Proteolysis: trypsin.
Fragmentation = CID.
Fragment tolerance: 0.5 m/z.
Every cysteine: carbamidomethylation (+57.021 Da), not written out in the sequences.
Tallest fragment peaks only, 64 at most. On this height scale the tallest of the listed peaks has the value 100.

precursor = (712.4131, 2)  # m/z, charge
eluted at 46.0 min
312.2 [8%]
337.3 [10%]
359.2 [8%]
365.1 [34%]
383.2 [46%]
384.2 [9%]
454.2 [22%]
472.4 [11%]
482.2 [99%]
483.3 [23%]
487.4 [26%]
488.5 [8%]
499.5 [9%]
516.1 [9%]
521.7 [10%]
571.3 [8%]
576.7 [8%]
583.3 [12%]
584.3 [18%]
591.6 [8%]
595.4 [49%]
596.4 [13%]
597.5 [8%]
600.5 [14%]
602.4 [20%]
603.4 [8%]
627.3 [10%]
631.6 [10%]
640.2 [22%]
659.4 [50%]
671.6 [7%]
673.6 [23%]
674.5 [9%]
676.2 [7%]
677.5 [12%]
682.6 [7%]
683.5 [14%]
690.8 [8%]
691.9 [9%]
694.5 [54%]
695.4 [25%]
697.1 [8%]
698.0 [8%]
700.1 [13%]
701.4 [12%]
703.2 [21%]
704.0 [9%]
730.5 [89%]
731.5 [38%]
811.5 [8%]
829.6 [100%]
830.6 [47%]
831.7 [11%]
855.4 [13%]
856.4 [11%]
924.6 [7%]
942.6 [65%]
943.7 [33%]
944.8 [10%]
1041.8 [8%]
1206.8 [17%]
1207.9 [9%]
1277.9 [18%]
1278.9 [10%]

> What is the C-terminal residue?
K = lysine.

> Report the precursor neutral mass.
(m/z − 1.00728) × 2 = 1422.812 Da.

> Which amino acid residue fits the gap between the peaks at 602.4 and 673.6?
The residue matching the gap of 71.2 is alanine (A), residue mass 71.0.

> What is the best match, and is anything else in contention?
(-17.03)-QISAVIVGADRIAK (90%)

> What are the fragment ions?
312.2: b3
383.2: b4
384.2: b4 iso1
482.2: b5
483.3: b5 iso1
487.4: y4
488.5: y4 iso1
521.7: y10++
591.6: y12-H2O++
595.4: b6
596.4: b6 iso1
600.5: y12++
602.4: y5
603.4: y5 iso1
673.6: y6
674.5: y6 iso1
677.5: b7-NH3
694.5: b7
695.4: b7 iso1
730.5: y7
731.5: y7 iso1
811.5: y8-H2O
829.6: y8
830.6: y8 iso1
924.6: y9-H2O
942.6: y9
943.7: y9 iso1
1041.8: y10
1206.8: b12
1207.9: b12 iso1
1277.9: b13
1278.9: b13 iso1